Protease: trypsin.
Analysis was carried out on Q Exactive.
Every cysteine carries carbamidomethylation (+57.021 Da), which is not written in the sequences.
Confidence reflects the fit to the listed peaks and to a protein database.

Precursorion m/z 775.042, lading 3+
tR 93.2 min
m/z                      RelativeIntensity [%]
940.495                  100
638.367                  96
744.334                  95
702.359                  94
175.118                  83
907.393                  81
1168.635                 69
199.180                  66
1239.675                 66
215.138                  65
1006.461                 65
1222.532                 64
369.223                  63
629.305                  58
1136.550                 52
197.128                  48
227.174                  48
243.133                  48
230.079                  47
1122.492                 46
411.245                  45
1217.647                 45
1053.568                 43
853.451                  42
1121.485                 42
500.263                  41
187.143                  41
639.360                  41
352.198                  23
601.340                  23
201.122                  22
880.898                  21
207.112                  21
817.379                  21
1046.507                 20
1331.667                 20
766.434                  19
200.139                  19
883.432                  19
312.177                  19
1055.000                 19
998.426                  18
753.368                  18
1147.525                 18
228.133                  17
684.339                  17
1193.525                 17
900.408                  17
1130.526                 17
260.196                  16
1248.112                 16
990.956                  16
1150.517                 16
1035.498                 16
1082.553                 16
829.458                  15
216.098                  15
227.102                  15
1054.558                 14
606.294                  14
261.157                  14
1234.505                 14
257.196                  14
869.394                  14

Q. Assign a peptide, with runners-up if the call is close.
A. KKPNPEM(ox)LFTDVYDEMPPR, probability 0.99

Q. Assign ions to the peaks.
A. y1 at 175.118; b2 at 257.196; y3-NH3 at 352.198; y3 at 369.223; y4 at 500.263; y5 at 629.305; y6 at 744.334; y7 at 907.393; y8 at 1006.461; y9 at 1121.485; y9 iso1 at 1122.492; y10 at 1222.532

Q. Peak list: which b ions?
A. b2.

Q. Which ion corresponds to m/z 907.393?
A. m/z 907.393 is assigned as y7, that is, the last 7 residues (YDEMPPR), charge 1+.